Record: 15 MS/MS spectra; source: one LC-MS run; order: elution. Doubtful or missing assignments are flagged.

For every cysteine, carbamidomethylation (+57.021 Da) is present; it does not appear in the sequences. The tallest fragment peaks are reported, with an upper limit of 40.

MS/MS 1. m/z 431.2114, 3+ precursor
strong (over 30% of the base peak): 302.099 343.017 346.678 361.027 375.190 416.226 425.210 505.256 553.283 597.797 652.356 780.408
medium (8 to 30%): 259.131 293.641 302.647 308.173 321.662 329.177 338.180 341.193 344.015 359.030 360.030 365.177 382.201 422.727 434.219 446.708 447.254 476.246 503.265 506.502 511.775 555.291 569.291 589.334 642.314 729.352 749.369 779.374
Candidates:
1. QSALYSHAVCR	0.99
Formula: C54H86N18O17S | Monoisotopic mass: 1290.6139 Da | Intensity explained: 15% | Protein: HEAT repeat domain-containing protein (MXAN_7309, Q1CW01)
Fragment ions:
425.21 prec-H2O+++
505.26 y4+
446.71 y7++
321.66 y5++
365.18 y6++
642.31 y5+
434.22 y3+
729.35 y6+

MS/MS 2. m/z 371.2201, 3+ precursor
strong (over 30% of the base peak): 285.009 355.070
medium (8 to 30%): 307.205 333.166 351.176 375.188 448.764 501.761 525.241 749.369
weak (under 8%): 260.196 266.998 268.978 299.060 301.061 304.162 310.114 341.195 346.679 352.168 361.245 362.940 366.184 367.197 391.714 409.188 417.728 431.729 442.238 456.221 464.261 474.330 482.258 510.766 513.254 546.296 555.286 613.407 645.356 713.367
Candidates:
1. SKGDHIITLK	0.90
Formula: C49H86N14O15 | Monoisotopic mass: 1110.6397 Da | Intensity explained: 10% | Protein: Cysteine desulfurase IscS (iscS, Q1D2G6)
Fragment ions:
448.76 y8++
525.24 b5+
474.33 y4+
361.25 y3+
260.20 y2+
367.20 b7-H2O++
417.73 b8-H2O++

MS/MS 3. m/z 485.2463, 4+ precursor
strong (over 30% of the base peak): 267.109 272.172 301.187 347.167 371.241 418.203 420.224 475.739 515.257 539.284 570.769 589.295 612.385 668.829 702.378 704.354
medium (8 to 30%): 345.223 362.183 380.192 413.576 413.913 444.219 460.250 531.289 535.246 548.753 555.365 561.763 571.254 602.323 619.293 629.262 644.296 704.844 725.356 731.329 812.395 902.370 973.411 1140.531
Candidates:
1. LTSEERDHTAPVALADGR	0.90
Formula: C80H132N26O30 | Monoisotopic mass: 1936.9603 Da | Intensity explained: 28% | Protein: TolB protein protein (MXAN_2422, Q1D9N1)
Fragment ions:
418.20 y4+
570.77 b10++
704.35 b13++
668.83 b12++
347.17 y3+
531.29 y5+
602.32 y6+
561.76 b10-H2O++
619.29 b11++
1140.53 b10+
460.25 y13+++
535.25 b9++
Looks chimeric with: AQHYESEGAIVPR (3+), giving y2+ 272.17, y3+ 371.24, y5+ 555.37, y6+ 612.39, b8+ 902.37

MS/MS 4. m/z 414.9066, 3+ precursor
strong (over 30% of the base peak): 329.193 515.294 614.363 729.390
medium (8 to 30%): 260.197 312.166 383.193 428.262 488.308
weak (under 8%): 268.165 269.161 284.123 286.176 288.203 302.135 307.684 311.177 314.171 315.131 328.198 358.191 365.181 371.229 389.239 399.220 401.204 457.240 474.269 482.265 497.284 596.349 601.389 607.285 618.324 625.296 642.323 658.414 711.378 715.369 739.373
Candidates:
1. KQAEQGIVELK	0.90
Formula: C54H95N15O18 | Monoisotopic mass: 1241.6980 Da | Intensity explained: 12% | Protein: Cell division protein FtsZ (ftsZ, Q1D0T7)
Fragment ions:
488.31 y4+
260.20 y2+
642.32 b6+
658.41 y6+
625.30 b6-NH3+
371.23 y3-H2O+
389.24 y3+
457.24 b4+
328.20 b3+
601.39 y5+
Looks chimeric with: VDVSVPGR (2+), giving b3+ 314.17, y3+ 329.19, b4+ 401.20, y4+ 428.26, y5+ 515.29, y6+ 614.36, y7+ 729.39

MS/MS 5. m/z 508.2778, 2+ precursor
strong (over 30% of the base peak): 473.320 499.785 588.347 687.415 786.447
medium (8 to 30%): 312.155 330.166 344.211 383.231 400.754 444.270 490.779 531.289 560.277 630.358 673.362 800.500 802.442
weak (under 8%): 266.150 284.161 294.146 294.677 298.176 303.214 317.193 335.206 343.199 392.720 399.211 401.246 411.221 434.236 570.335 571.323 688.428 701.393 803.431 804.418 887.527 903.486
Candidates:
1. TQLLNEAAR	0.90
Formula: C42H74N14O15 | Monoisotopic mass: 1014.5458 Da | Intensity explained: 10% | Protein: Conserved domain protein (MXAN_0751, Q1DEA6)
Fragment ions:
786.45 y7+
673.36 y6+
560.28 y5+
343.20 b3+
317.19 y3+

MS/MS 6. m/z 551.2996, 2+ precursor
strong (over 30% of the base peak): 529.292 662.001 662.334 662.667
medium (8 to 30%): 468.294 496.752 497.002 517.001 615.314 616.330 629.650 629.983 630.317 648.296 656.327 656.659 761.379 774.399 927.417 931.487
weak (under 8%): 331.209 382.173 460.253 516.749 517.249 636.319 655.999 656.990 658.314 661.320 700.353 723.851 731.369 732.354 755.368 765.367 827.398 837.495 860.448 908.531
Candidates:
1. AVAVLSEQER	0.90
Formula: C46H80N14O17 | Monoisotopic mass: 1100.5826 Da | Intensity explained: 8% | Protein: DNA-binding regulatory protein (MXAN_1709, Q1DBL3)
Fragment ions:
761.38 y6+
931.49 y8+
648.30 y5+
860.45 y7+

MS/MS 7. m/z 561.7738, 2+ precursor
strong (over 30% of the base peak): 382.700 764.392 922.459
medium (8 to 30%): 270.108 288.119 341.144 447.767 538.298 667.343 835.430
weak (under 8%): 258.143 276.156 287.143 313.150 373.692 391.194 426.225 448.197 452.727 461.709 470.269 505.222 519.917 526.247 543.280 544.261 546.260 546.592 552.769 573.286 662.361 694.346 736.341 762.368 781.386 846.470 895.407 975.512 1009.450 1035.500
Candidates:
1. AESAPESYLR	0.99
Formula: C48H75N13O18 | Monoisotopic mass: 1121.5353 Da | Intensity explained: 73% | Protein: Tol-pal system protein YbgF (ygbF, Q1D227)
Fragment ions:
764.39 y6+
922.46 y8+
382.70 y6++
270.11 b3-H2O+
835.43 y7+
288.12 b3+
341.14 b4-H2O+
538.30 y4+
667.34 y5+
552.77 prec-H2O++
452.73 y8-H2O++
373.69 y6-H2O++

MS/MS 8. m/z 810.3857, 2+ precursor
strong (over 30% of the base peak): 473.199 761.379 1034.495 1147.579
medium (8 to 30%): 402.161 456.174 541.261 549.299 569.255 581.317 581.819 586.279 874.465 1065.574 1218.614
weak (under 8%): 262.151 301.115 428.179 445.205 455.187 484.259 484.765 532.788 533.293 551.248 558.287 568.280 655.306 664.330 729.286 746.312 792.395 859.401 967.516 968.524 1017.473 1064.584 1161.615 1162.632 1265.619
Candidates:
1. ATDNAICIPDTSVSR	0.99
Formula: C65H110N20O26S | Monoisotopic mass: 1618.7621 Da | Intensity explained: 77% | Protein: FHA domain protein (MXAN_4648, Q1D3F9)
Fragment ions:
1034.50 y9+
761.38 y7+
1147.58 y10+
473.20 b5+
874.47 y8+
456.17 b5-NH3+
402.16 b4+
549.30 y5+
586.28 b6+
569.26 b6-NH3+
1218.61 y11+
301.12 DNA internal
746.31 b7+
664.33 y6+
484.26 ICIP internal
455.19 b5-H2O+
729.29 b7-NH3+
859.40 b8+
558.29 a6+
262.15 y2+
445.21 a5+
1017.47 y9-NH3+

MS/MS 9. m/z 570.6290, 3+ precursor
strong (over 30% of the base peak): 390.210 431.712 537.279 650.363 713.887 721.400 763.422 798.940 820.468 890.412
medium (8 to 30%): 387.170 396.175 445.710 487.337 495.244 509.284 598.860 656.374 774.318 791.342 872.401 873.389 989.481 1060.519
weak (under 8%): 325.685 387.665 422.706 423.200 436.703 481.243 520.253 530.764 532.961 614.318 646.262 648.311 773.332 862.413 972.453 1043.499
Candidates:
1. QNPHGEAGVVAIFSQR	0.90
Formula: C74H116N24O23 | Monoisotopic mass: 1708.8645 Da | Intensity explained: 64% | Protein: UDP-glucose 4-epimerase (galE, Q1D6M2)
Fragment ions:
537.28 y4+
721.40 y6+
650.36 y5+
890.41 b9+
820.47 y7+
390.21 y3+
791.34 b8+
445.71 b9++
873.39 b9-NH3+
495.24 b10++
774.32 b8-NH3+
1060.52 b11+
396.18 b8++
989.48 b10+
387.17 b8-H2O++
872.40 b9-H2O+
530.76 b11++
862.41 a9+
387.67 b8-NH3++
436.70 b9-H2O++
972.45 b10-NH3+
325.69 y5++
1043.50 b11-NH3+
773.33 b8-H2O+
646.26 b6-NH3+
520.25 y4-NH3+

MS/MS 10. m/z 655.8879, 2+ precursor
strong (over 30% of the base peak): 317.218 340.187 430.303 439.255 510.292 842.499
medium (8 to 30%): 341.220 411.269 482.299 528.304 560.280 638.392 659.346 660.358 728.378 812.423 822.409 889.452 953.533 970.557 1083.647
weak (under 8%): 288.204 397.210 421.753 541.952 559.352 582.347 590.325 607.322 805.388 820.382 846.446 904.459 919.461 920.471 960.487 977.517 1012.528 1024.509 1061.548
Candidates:
1. VQLQPIEGSIVK	0.90
Formula: C59H103N15O18 | Monoisotopic mass: 1309.7606 Da | Intensity explained: 19% | Protein: DNA-binding protein (MXAN_4958, Q1D2K9)
Fragment ions:
842.50 y8+
1083.65 y10+
341.22 b3+
953.53 y9-NH3+
970.56 y9+
421.75 y8++

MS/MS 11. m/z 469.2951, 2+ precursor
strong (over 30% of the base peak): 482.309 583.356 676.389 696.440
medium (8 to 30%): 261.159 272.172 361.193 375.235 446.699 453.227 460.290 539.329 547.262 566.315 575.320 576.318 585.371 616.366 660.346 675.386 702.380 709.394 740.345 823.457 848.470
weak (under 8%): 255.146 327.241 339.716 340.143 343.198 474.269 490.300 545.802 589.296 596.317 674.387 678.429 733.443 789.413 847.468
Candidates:
1. AGLLTPLPR	0.99
Formula: C43H76N12O11 | Monoisotopic mass: 936.5757 Da | Intensity explained: 42% | Protein: Protein FrzA (frzA, P43498)
Fragment ions:
482.31 y4+
583.36 y5+
696.44 y6+
460.29 prec-H2O++
272.17 y2+
255.15 y2-NH3+
339.72 y6-H2O++
678.43 y6-H2O+
Looks chimeric with: MHALIVYDDLSK (3+), giving b3+ 340.14, b4+ 453.23, b5+ 566.32, y6+ 740.35

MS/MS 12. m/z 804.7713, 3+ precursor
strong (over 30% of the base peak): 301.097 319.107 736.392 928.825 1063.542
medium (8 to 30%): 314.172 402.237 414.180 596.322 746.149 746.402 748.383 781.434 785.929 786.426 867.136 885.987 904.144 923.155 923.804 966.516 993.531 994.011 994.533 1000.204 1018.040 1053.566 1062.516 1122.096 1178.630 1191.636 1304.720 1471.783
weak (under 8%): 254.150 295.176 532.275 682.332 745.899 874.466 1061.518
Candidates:
1. VVDLGSATVVPGLTDAHGHLAGLGR	0.60
Fragment ions:
736.39 y15++
314.17 b3+
1471.78 y15+
786.43 y16++ isotope
785.93 y16++
885.99 y18++
993.53 y21++
Looks chimeric with: GCTIGQGSVLHASTVADGTVIKPYSVLEEAR (4+), giving b3+ 319.11, y9+ 1063.54, y10+ 1191.64, y11+ 1304.72

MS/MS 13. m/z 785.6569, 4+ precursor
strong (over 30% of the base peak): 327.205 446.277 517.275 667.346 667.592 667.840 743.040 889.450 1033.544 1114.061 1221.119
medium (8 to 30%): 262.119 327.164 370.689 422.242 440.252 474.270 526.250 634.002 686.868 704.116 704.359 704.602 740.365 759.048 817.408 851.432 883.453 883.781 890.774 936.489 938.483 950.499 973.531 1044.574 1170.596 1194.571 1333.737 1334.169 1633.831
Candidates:
1. LVNFPQTLPDDERLEPELPPVHEAVER	0.90
Formula: C140H219N37O45 | Monoisotopic mass: 3138.5986 Da | Intensity explained: 65% | Protein: Uncharacterized protein (MXAN_2602, Q1D952)
Fragment ions:
889.45 b23+++
517.28 y9++
327.21 b3+
1114.06 y19++
1221.12 y21++
1033.54 y9+
743.04 y19+++
446.28 a4+
474.27 b4+
936.49 y8+
440.25 PQTL internal
327.16 PQT internal
1170.60 y20++
938.48 y24+++
262.12 NF internal
950.50 y16++
686.87 y12++
370.69 y6++
634.00 y16+++
740.37 y6+

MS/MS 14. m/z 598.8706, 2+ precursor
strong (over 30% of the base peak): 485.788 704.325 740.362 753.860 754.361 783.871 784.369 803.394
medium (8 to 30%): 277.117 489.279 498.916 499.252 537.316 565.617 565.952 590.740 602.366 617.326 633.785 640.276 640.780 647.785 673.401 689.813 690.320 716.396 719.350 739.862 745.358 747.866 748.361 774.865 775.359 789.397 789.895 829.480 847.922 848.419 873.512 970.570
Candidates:
1. LIPSIALSAVGR	0.90
Formula: C54H97N15O15 | Monoisotopic mass: 1195.7289 Da | Intensity explained: 14% | Protein: JmjC domain-containing protein (MXAN_3626, Q1D6B0)
Fragment ions:
485.79 y10++
970.57 y10+
673.40 y7+
489.28 y5+
602.37 y6+
873.51 y9+

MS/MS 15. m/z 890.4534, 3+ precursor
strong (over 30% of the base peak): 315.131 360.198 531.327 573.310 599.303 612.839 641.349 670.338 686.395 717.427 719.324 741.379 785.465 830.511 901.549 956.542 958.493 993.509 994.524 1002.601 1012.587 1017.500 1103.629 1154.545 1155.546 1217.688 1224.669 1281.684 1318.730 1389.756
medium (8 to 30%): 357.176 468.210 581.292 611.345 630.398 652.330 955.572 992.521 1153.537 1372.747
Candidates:
1. DAQYQLGQLLEEGPDGGLVLNVGQR	0.90
Formula: C115H185N33O40 | Monoisotopic mass: 2668.3457 Da | Intensity explained: 35% | Protein: DUF1285 domain-containing protein (MXAN_1440, Q1DCC6)
Fragment ions:
686.40 y6+
785.47 y7+
573.31 y5+
360.20 y3+
1281.68 y13+
1224.67 y12+
315.13 b3+
612.84 y12++
1017.50 b9+
641.35 y13++
1012.59 y10+
955.57 y9+
Looks chimeric with: ELDQLAAPDTLLATNTTALSVTAIAR (3+), giving y5+ 531.33, b5+ 599.30, b6+ 670.34, y7+ 717.43, b7+ 741.38, y8+ 830.51, y9+ 901.55, y12+ 1217.69, y13+ 1318.73

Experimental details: The biological material was derived from Myxococcus xanthus DK 1622. Recorded for this sample: strain: DK1622 background; material: cells. Digest: trypsin. Instrument used: Orbitrap Exploris 480. Fragmentation used: HCD.